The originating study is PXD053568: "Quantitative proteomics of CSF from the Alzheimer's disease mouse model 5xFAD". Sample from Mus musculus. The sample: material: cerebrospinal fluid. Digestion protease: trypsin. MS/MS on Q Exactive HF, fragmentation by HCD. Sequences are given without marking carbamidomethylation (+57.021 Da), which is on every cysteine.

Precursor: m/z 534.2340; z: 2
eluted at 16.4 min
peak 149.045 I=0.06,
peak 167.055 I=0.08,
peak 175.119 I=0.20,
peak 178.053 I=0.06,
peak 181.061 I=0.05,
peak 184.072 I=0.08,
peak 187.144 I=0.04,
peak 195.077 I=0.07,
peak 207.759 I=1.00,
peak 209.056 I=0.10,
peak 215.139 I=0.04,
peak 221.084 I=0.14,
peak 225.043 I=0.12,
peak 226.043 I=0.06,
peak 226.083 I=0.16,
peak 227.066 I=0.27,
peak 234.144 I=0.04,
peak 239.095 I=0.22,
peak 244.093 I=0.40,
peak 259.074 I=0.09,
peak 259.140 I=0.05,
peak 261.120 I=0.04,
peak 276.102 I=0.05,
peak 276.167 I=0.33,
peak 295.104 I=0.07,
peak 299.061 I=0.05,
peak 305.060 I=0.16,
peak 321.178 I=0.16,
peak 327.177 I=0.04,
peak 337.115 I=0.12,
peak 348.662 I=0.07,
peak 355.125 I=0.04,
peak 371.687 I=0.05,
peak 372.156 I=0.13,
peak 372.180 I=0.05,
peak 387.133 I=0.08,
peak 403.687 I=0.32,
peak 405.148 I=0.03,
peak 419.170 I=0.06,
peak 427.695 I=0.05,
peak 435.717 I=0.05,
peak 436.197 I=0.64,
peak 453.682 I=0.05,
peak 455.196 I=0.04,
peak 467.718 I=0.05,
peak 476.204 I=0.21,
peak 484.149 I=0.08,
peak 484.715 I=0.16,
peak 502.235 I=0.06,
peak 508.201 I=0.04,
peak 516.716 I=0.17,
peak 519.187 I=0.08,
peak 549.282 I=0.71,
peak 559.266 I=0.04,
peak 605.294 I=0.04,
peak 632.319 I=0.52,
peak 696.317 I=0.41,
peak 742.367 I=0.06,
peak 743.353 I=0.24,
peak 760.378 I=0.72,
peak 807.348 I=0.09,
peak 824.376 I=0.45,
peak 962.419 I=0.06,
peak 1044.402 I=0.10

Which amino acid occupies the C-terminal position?
Arginine, written R.

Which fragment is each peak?
y_1 +R	175.119
y_2 +T	276.167
y_3 +C	436.197
y_4 +L	549.282
y_5 +M(ox)	696.317
y_5^2	348.662
y_6 +Q	824.376
b_2 +DQ	244.093
b_3 +Q	372.156
b_4 +M(ox)	519.187
y_2-17	259.140
y_3-17	419.170
y_5-64	632.319
y_6-64	760.378
y_6-17	807.348
y_6-18^2	403.687
y_7-18^2	467.718
b_2-18	226.083
b_2-17	227.066
b_3-17	355.125
precursor-64^2	502.235
QM(ox) internal	276.102

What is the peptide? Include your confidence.
DQQM(ox)LCTR
ID confidence: 99%

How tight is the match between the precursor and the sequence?
Expected m/z 534.2341; deviation -0.1 ppm.